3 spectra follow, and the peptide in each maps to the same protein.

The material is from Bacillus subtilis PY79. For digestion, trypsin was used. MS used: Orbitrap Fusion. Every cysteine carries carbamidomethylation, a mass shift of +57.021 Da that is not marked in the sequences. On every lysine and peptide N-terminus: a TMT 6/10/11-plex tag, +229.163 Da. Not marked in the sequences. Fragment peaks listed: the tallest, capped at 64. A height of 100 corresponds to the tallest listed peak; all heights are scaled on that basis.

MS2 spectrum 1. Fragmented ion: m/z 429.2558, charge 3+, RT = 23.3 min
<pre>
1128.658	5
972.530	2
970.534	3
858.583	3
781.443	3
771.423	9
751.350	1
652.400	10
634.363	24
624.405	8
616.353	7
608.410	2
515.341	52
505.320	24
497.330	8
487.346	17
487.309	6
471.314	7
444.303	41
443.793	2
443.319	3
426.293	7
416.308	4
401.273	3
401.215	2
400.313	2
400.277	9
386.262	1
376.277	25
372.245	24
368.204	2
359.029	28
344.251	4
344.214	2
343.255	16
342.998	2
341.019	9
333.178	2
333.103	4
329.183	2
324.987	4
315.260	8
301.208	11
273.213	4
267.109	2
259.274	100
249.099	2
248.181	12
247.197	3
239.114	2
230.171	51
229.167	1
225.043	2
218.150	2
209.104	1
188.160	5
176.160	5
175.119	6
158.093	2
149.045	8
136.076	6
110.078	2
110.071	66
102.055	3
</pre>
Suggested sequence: LTAHEEK (confidence 0.99)
Matched peaks: imm E at 102.055, imm H at 110.071, int AH at 209.104, cleaved tag at 230.171, int HE-CO at 239.114, int HE-H2O at 249.099, int HE at 267.109, a1 at 315.260, b1 at 343.255, y1 at 376.277, a2 at 416.308, b2-H2O at 426.293, b2 at 444.303, y2-H2O at 487.309, a3 at 487.346, b3-H2O at 497.330, y2 at 505.320, b3 at 515.341, y3-H2O at 616.353, a4 at 624.405, y3 at 634.363, b4 at 652.400, y4 at 771.423, b5 at 781.443

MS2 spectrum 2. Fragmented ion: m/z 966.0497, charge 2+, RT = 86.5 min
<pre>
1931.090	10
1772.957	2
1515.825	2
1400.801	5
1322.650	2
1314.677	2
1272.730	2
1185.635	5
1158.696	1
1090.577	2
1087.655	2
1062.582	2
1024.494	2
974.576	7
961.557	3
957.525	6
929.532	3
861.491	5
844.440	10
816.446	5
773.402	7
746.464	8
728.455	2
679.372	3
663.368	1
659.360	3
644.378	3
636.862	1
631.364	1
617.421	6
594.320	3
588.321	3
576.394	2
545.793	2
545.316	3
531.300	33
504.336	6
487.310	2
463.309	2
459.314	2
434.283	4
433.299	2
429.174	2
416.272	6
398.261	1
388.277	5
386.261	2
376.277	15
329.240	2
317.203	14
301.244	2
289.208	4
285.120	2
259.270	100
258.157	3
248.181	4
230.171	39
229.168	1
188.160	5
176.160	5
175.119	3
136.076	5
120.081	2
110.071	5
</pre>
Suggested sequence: SVDGANAILDELQK (confidence 0.99)
Matched peaks: cleaved tag at 230.171, a1 at 289.208, b1 at 317.203, y1 at 376.277, a2 at 388.277, b2-H2O at 398.261, b2 at 416.272, y2-NH3 at 487.310, y2 at 504.336, b3 at 531.300, b4 at 588.321, y3 at 617.421, a5 at 631.364, b5 at 659.360, y4-H2O at 728.455, y4 at 746.464, b6 at 773.402, a7 at 816.446, b7 at 844.440, y5 at 861.491, a8 at 929.532, b8 at 957.525, y6 at 974.576, y7 at 1087.655, y8 at 1158.696, b10 at 1185.635, y9 at 1272.730, b11 at 1314.677, y11 at 1400.801, y12 at 1515.825, precursor at 1931.090

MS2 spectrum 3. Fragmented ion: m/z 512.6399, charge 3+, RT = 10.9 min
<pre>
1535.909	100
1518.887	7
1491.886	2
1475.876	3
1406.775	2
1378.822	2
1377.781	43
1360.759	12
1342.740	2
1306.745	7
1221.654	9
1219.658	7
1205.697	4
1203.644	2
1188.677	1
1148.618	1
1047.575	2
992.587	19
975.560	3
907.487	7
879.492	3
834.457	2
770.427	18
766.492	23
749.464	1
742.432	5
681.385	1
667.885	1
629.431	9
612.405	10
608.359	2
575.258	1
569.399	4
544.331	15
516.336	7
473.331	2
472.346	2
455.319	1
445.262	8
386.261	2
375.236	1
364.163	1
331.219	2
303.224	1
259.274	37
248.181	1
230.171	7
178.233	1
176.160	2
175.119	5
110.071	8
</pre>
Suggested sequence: TNVPEHPKR (confidence 0.99)
Matched peaks: imm H at 110.071, y1 at 175.119, cleaved tag at 230.171, a1 at 303.224, b1 at 331.219, int PEH at 364.163, y4-NH3++ at 375.236, b2 at 445.262, a3 at 516.336, b3 at 544.331, y3-NH3 at 612.405, y3 at 629.431, a5 at 742.432, y4-NH3 at 749.464, y4 at 766.492, b5 at 770.427, a6 at 879.492, b6 at 907.487, y6-NH3 at 975.560, y6 at 992.587, y8-NH3 at 1188.677, y8 at 1205.697, precursor at 1535.909

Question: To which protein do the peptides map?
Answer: Putative ABC transporter substrate-binding lipoprotein YhfQ (yhfQ, C0SP94).

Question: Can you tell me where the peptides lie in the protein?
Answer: TNVPEHPKR (43-51), LTAHEEK (170-176), SVDGANAILDELQK (303-316).

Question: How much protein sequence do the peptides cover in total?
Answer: 9% (30 of 323 residues).